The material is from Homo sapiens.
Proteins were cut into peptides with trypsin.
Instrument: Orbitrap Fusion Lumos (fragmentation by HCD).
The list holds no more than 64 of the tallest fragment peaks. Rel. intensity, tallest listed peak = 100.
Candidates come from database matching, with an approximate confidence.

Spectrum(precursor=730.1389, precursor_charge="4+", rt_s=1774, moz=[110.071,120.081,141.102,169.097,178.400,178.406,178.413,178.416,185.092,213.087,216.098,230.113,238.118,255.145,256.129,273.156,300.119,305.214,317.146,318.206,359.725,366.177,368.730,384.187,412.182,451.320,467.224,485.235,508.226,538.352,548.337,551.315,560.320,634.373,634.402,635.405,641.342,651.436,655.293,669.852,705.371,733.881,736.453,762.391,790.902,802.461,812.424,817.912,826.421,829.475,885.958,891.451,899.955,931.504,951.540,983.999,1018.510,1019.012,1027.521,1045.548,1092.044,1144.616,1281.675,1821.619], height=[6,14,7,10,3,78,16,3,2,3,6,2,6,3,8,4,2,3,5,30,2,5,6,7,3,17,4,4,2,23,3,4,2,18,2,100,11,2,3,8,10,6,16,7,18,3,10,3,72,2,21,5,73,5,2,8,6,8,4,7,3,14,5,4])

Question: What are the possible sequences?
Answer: (tmtpro)-SLEPAENVHGAGGGAFPASQTPSK(tmtpro)
Conf.: 0.99
Other contenders: n/a

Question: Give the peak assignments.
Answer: 110.071 -> imm(H) | 120.081 -> imm(F) | 141.102 -> int(PA-CO) | 169.097 -> int(PA) | 185.092 -> int(PS) | 216.098 -> int(SQ) | 230.113 -> int(QT) | 238.118 -> int(PAS-H2O) | 256.129 -> int(PAS) | 305.214 -> cleaved tag | 317.146 -> int(SQT) | 318.206 -> y3++ | 359.725 -> y4-H2O++ | 368.730 -> y4++ | 384.187 -> int(PASQ) | 412.182 -> int(PAEN) | 451.320 -> y1 | 485.235 -> int(PASQT) | 538.352 -> y2 | 551.315 -> y8-H2O++ | 560.320 -> y8++ | 634.373 -> b3 | 635.405 -> y3 | 641.342 -> b9++ | 669.852 -> b10++ | 705.371 -> b11++ | 733.881 -> b12++ | 736.453 -> y4 | 762.391 -> b13++ | 790.902 -> b14++ | 802.461 -> b5 | 817.912 -> b15-NH3++ | 826.421 -> b15++ | 899.955 -> b16++ | 931.504 -> b6 | 951.540 -> y6 | 983.999 -> b18++ | 1018.510 -> b19-H2O++ | 1019.012 -> b19-NH3++ | 1027.521 -> b19++ | 1045.548 -> b7 | 1144.616 -> b8 | 1281.675 -> b9

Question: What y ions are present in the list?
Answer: y1, y2, y3, y4, y6 and y8.

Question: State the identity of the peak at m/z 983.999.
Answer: Identity of m/z 983.999: b18++ - the first 18 residues (SLEPAENVHGAGGGAFPA), charge 2+.

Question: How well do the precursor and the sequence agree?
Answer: The m/z calculates to 730.1379, so the error is +1.3 ppm.

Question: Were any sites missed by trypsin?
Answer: Missed sites: 0.